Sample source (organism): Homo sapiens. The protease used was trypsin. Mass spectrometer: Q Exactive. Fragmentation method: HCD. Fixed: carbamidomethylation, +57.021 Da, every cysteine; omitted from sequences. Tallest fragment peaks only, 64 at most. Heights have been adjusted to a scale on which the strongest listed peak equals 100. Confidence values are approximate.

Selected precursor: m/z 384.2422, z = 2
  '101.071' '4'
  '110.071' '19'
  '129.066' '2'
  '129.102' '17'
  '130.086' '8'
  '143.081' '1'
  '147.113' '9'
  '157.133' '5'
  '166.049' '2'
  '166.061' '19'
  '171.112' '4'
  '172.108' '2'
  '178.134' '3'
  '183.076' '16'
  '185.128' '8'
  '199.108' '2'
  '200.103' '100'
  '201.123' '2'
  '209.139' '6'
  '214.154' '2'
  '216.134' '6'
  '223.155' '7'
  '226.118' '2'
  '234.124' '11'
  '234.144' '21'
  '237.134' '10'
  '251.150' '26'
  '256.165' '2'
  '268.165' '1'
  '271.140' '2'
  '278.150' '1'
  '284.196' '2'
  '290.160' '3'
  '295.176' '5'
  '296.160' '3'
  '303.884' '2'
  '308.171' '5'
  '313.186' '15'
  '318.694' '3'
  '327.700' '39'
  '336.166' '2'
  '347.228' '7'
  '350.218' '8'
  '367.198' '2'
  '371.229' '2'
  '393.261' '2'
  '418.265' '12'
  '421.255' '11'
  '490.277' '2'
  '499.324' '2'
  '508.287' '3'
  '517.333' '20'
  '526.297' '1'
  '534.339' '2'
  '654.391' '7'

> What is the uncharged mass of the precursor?
Using (m/z − 1.00728) × 2, the mass is 766.470 Da.

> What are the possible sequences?
1. IHVAISK, probability 99%

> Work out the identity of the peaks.
110.071,H immonium
129.102,y(1)-H2O
130.086,y(1)-NH3
147.113,y(1)
157.133,internal AI-CO
171.112,internal VA
185.128,internal AI
201.123,y(4)-NH3++
209.139,internal HV-CO
216.134,y(2)-H2O
223.155,a(2)
234.144,y(2)
237.134,internal HV
251.150,b(2)
284.196,internal VAI
308.171,internal HVA
318.694,y(6)-H2O++
327.700,y(6)++
347.228,y(3)
350.218,b(3)
371.229,internal VAIS
393.261,a(4)
418.265,y(4)
421.255,b(4)
499.324,y(5)-H2O
517.333,y(5)
534.339,b(5)
654.391,y(6)

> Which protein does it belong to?
Titin (TTN, Q8WZ42), residues 10201 to 10207.